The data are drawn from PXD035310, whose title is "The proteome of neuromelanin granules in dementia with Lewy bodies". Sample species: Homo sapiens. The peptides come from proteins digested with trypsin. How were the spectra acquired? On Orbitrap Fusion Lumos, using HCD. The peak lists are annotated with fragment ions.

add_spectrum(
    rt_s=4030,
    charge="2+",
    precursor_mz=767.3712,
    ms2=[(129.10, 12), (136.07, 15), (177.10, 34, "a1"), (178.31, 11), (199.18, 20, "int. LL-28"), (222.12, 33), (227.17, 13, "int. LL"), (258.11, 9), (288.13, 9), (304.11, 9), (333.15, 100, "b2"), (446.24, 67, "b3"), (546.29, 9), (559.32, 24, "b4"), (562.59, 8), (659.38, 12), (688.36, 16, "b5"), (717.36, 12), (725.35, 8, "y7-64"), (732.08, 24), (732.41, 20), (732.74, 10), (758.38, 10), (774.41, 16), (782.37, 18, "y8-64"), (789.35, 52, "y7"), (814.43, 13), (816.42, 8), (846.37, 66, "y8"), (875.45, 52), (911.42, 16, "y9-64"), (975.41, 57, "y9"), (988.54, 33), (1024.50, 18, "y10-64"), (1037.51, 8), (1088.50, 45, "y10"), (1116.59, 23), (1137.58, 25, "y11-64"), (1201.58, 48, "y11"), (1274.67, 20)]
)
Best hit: (cam)-FQLLEGPPESM(ox)GR
Confidence: 0.35
Observed mass: 1532.728 Da